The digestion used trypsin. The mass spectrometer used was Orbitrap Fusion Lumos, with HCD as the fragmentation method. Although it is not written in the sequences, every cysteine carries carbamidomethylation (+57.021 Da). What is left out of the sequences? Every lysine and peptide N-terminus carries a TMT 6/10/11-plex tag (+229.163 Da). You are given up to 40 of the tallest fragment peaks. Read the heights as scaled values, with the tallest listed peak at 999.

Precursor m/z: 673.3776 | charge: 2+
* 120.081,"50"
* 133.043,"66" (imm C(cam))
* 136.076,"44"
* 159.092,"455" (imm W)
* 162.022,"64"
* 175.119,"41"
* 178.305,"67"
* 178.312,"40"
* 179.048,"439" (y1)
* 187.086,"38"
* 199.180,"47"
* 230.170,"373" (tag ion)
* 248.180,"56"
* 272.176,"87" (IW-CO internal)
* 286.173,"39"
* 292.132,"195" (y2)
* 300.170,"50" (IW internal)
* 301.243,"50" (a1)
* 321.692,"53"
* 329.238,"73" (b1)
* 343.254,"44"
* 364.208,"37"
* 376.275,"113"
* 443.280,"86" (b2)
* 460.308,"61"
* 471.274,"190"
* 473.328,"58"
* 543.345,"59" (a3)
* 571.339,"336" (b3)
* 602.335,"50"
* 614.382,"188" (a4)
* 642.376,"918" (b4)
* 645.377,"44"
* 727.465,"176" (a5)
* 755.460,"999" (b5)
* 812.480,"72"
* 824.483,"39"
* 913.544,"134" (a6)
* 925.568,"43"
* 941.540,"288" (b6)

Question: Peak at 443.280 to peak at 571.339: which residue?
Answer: A difference of 128.059 is observed; it matches glutamine (Q), residue mass 128.059.

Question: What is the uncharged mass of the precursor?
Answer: Neutral mass: 1344.741 Da; formula: (m/z − 1.00728) × 2.

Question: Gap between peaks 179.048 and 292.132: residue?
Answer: With a residue mass of 113.084, leucine or isoleucine (L/I) matches the gap of 113.084.

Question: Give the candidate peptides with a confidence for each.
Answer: VNQAIWLLC - 99%

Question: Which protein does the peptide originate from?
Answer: Small ribosomal subunit protein uS7 (Rps5, P97461), residues 147 to 155.